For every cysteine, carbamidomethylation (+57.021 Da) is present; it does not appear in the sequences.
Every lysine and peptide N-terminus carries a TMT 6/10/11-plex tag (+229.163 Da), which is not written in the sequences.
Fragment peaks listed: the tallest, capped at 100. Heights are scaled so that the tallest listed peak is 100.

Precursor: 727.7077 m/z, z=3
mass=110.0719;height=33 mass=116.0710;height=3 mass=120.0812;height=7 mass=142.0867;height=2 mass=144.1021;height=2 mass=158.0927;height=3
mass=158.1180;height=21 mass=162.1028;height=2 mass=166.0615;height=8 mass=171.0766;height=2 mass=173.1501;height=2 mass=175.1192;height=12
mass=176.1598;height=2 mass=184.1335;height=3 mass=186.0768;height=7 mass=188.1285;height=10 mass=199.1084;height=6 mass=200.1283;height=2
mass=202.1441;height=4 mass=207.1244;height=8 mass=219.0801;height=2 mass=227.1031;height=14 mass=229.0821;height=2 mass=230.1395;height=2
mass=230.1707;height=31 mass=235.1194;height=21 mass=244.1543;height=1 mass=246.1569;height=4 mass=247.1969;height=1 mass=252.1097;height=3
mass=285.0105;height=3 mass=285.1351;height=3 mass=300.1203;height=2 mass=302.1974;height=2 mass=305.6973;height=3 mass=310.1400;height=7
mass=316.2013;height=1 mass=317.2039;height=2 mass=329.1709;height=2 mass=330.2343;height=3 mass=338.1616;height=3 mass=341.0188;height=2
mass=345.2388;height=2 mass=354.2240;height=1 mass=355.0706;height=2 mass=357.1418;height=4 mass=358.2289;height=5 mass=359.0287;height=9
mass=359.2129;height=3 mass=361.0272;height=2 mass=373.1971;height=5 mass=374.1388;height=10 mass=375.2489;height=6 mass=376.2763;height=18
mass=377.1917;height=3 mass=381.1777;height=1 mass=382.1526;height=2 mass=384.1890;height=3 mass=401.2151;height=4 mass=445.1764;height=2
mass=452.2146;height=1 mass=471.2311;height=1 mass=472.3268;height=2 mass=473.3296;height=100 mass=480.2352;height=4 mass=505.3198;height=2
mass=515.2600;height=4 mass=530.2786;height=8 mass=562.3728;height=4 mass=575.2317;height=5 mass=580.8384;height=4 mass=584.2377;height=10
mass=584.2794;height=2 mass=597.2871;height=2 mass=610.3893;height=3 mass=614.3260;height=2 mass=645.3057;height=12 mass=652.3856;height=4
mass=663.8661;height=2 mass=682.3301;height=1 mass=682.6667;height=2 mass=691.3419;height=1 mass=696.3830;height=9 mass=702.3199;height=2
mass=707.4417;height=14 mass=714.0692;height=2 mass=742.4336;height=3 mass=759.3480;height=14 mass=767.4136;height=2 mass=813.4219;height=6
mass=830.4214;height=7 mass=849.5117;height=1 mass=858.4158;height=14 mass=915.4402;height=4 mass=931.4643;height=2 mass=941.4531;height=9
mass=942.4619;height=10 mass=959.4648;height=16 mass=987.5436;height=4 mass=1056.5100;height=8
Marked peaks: y1 = 376.28; y2 = 473.33; y3 = 610.39; y3^2+ = 305.70; y4 = 707.44; y4^2+ = 354.22; y6 = 849.51; b1 = 358.23; b3 = 530.28; b4 = 645.31; b5 = 702.32; b6 = 759.35; b7 = 858.42; b8 = 959.46; b9 = 1056.51; b8-18 = 941.45; a1 = 330.23; a7 = 830.42; a8 = 931.46; TP internal = 199.11; PH-28 internal = 207.12; M[+15.9949]A internal = 219.08; PE internal = 227.10; PH internal = 235.12; PEM[+15.9949] internal = 374.14; AAPH internal = 377.19; PEM[+15.9949]A internal = 445.18; Imm-H = 110.07; cleaved tag = 230.17; b8-18 isotope = 942.46
Likeliest peptide: QGDDGGVTPEM[+15.9949]AAPHPK
Posterior probability: 0.99
Runners-up: n/a
PTMs: oxidation on M11 | Calculated mass: 2180.0938 Da | Intensity explained: 59% | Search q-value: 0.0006 | Species: Mus musculus | Measured neutral mass: 2180.101 Da | Residues the ladder does not order: G2-D3, E10-M11

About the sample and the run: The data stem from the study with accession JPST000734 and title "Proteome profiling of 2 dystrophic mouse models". Species: Mus musculus. Sample details: strain: C57BL/6 background; material: tibialis anterior muscle; health: mixed: healthy and Duchenne muscular dystrophy models; time: 16 weeks of age; multiplexed genotypes: wild type, mdx, mdx52 (3 mice each); fraction: IEF fraction 46. Protease used: trypsin. Fragmentation by HCD; spectra measured on Q Exactive.